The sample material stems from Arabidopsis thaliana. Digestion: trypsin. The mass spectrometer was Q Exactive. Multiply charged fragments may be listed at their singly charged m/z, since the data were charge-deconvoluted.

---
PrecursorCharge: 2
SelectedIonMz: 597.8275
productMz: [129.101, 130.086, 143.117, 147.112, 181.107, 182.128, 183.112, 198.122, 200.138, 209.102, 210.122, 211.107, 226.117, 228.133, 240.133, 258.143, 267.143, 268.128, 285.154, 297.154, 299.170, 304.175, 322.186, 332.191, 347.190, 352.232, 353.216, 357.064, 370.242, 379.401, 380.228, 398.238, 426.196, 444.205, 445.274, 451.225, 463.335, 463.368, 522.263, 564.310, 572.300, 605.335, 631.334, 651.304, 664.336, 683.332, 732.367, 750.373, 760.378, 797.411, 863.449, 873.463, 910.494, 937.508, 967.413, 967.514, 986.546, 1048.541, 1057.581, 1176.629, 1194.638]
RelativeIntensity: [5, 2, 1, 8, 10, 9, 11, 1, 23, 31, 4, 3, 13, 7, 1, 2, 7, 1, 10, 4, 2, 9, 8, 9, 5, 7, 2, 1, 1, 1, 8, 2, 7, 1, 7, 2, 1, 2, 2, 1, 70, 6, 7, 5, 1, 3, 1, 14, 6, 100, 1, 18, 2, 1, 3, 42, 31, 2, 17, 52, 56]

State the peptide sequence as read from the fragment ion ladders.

The precursor at m/z 597.8275, charge 2+, has a neutral mass of 1193.640 Da.

With water plus a proton (19.018) as the starting point, the y ladder from the C-terminus reads:
y1 147.112: +128.094 = K
y3 332.191: +185.079 = a gap (could be A + N, or G + Q, in either order)
y4 445.274: +113.083 = L/I
y(n) 631.334: +186.060 = a gap (could be W, or A + D, or E + G, in either order)
y(n) 760.378: +129.044 = E
y(n) 873.463: +113.085 = L/I
y(n) 986.546: +113.083 = L/I
y(n) 1057.581: +71.035 = A
Last y -> MH+ (whole peptide): 137.07 = H

b series | from N-terminus | start H+ (1.007):
b2 209.102: +208.095 = a gap (could be A + H, in either order)
b3 322.186: +113.084 = L/I
b5 564.310: +242.124 = a gap (could be E + L/I, or K + N, in either order)
b(n) 750.373: +186.063 = a gap (could be W, or A + D, or E + G, in either order)
b(n) 863.449: +113.076 = L/I
b(n) 1048.541: +185.092 = a gap (could be A + N, or G + Q, in either order)
Beyond the last b ion, up to the whole peptide (MH+, less water): 128.10 = K

Putting the steps together: HALLE<gap 186.063>L<gap 185.092>K. This is not a full sequence. Read L as L or I.

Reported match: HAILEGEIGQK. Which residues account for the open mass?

The gap of 186.063 is GE, calculated 186.064.
The gap of 185.092 is GQ, calculated 185.080.
Whole peptide: calculated 1193.640 Da, measured 1193.640.

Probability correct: 99%
Fragment assignments: 129.101 (y1-H2O) | 130.086 (y1-NH3) | 147.112 (y1) | 181.107 (a2) | 209.102 (b2) | 258.143 (y2-NH3) | 299.170 (int(IGQ)) | 304.175 (b3-H2O) | 322.186 (b3) | 332.191 (y3) | 445.274 (y4) | 564.310 (b5) | 631.334 (y6) | 732.367 (b7-H2O) | 750.373 (b7) | 760.378 (y7) | 863.449 (b8) | 873.463 (y8) | 986.546 (y9) | 1048.541 (b10) | 1057.581 (y10) | 1194.638 (p)